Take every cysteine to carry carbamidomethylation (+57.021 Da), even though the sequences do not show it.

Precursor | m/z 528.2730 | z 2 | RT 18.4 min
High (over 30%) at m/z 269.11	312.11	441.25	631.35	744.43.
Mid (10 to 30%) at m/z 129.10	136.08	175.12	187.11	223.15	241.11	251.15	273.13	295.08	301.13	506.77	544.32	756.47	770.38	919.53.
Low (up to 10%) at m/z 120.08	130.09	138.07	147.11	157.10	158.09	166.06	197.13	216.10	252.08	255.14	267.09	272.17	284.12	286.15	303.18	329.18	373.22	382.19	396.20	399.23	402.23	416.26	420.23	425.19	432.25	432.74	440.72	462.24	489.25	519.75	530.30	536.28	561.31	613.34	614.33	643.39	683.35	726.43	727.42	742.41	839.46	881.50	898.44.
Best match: (carb)-MHLSQIQR
ID confidence: confident, 99%
PTMs: carbamylation on the N-terminus
Chemical formula: C43H74N16O13S
Error: -2.6 ppm
Share of listed intensity explained: 53%
Taxon: Homo sapiens
Order not shown by the fragments: none
Labelled peaks: 175.12 y1 | 303.18 y2 | 416.26 y3 | 544.32 y4 | 631.35 y5 | 744.43 y6 | 441.25 y7 2+ | 312.11 b2 | 425.19 b3 | 158.09 y1-NH3 | 286.15 y2-NH3 | 399.23 y3-NH3 | 613.34 y5-H2O | 614.33 y5-NH3 | 432.25 y7-H2O 2+ | 284.12 a2 | 519.75 parent-NH3 2+ | 216.10 int(SQ) | 223.15 int(HL-CO) | 251.15 int(HL) | 329.18 int(LSQ)
Further peaks fit a co-eluting peptide: HYLLAAVNR (2+), giving 301.13 b2 | 530.30 y5 | 643.39 y6 | 756.47 y7 | 919.53 y8

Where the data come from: The sample was sourced from Homo sapiens. Conditions of this sample: run type: fraction series; strain: HEK293; material: cells; dose: 1 mg peptide; fraction: 06. Enzyme used for proteolysis: trypsin. Fragmentation type: HCD.